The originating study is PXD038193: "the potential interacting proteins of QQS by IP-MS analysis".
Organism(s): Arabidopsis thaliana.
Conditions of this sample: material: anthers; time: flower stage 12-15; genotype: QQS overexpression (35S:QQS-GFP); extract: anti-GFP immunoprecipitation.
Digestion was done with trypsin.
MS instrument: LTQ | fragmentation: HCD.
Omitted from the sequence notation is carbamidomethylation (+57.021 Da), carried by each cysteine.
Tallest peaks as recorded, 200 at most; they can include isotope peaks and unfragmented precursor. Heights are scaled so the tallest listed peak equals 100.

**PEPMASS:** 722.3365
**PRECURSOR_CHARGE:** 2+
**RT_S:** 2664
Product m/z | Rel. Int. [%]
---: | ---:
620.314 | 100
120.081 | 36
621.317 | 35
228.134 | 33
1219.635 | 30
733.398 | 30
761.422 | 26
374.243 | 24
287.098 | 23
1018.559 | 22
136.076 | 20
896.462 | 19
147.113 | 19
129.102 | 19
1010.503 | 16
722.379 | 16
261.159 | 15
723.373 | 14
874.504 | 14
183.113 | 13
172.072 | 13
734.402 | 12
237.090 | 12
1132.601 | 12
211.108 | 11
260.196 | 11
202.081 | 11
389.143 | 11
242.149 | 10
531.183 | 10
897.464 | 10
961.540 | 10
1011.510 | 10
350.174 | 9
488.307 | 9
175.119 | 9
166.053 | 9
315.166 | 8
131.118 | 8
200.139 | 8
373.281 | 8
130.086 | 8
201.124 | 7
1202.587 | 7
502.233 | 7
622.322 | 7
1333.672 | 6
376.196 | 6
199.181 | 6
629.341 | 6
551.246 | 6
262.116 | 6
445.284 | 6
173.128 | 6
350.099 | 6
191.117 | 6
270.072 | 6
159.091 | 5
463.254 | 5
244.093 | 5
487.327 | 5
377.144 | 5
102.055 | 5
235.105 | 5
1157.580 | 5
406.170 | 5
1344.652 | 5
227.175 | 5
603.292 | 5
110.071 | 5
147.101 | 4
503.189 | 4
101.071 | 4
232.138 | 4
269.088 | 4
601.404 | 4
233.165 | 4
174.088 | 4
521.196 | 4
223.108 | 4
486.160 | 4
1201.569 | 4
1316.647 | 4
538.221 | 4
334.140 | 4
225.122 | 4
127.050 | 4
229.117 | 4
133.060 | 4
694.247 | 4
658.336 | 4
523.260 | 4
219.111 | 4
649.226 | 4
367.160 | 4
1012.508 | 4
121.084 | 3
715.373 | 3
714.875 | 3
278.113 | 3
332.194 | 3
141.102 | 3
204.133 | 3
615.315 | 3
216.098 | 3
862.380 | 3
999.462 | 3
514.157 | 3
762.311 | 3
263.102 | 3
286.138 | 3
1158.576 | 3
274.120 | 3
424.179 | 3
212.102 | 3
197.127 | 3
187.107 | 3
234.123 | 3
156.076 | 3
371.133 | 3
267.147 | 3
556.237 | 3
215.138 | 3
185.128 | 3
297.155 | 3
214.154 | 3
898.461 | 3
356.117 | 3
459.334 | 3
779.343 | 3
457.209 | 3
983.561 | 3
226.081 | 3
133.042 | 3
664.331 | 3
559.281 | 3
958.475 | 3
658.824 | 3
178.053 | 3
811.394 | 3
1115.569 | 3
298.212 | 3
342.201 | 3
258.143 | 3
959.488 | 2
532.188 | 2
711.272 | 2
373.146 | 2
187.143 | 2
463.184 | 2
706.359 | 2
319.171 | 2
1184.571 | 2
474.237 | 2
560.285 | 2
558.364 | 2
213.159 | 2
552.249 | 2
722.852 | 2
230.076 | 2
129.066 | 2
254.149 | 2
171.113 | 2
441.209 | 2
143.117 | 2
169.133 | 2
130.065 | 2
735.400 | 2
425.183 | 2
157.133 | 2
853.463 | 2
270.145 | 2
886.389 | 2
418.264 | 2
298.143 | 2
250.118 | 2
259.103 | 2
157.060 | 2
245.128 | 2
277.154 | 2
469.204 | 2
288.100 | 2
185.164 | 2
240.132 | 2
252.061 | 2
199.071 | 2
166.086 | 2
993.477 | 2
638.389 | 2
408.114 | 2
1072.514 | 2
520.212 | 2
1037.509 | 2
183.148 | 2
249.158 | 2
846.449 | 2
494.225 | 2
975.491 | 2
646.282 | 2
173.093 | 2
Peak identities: {"175.12": "y1 +R", "232.14": "y2 +G", "319.17": "y3 +S", "376.20": "y4 +G", "523.26": "y5 +F", "620.31": "y6 +P", "733.40": "y7 +L", "896.46": "y8 +Y", "1010.50": "y9 +N", "1157.58": "y10 +F", "172.07": "b2 +GN", "287.10": "b3 +D", "711.27": "b6 +FNY", "603.29": "y6-NH3", "993.48": "y9-NH3", "269.09": "b3-H2O", "270.07": "b3-NH3", "531.18": "b5-NH3", "694.25": "b6-NH3", "259.10": "a3", "202.08": "internal GSG", "377.14": "internal NDF", "425.18": "internal FNY", "120.08": "imm F", "136.08": "imm Y", "121.08": "imm F isotope", "288.10": "b3 isotope", "532.19": "b5-NH3 isotope", "621.32": "y6 isotope", "622.32": "y6 2nd isotope", "734.40": "y7 isotope", "735.40": "y7 2nd isotope", "897.46": "y8 isotope", "898.46": "y8 2nd isotope", "1011.51": "y9 isotope", "1012.51": "y9 2nd isotope", "1158.58": "y10 isotope"}
Candidates:
  GNDFNYLPFGSGR (prob. 99%)
PTMs: none
Share of listed intensity explained: 34%
Cleavages seen: 11 of 12
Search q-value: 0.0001
Order taken from the database: G1-N2